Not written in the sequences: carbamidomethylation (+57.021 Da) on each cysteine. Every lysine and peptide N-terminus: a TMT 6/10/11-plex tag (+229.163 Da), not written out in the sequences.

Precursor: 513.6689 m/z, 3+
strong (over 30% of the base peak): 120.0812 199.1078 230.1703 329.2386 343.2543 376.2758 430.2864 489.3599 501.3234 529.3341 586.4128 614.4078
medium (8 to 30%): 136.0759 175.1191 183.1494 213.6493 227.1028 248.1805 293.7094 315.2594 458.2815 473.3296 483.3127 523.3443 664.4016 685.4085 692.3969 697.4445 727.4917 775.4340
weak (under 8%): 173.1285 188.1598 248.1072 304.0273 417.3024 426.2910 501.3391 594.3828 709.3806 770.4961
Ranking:
- LSALLPEPLK - very high
Elemental formula: C67[13C]8H129N13[15N]2O18 | Calculated monoisotopic mass: 1537.9849 Da | Explained intensity: 71% | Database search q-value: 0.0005 | Organism: Mus musculus | Measured neutral mass: 1537.985 Da | Residues the ladder does not order: P6-E7
Peaks accounted for:
376.2758	y1
489.3599	y2
586.4128	y3
293.7094	y3 2+
343.2543	b1
430.2864	b2
501.3234	b3
614.4078	b4
727.4917	b5
697.4445	y4-H2O
483.3127	b3-H2O
315.2594	a1
473.3296	a3
199.1078	int(PE-CO)
227.1028	int(PE)
230.1703	tag ion

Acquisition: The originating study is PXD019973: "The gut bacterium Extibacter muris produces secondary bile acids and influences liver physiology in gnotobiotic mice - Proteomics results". The sample was sourced from Mus musculus. Sample conditions: material: liver. Enzymatic digestion was performed using trypsin. The mass spectrometer was Q Exactive HF.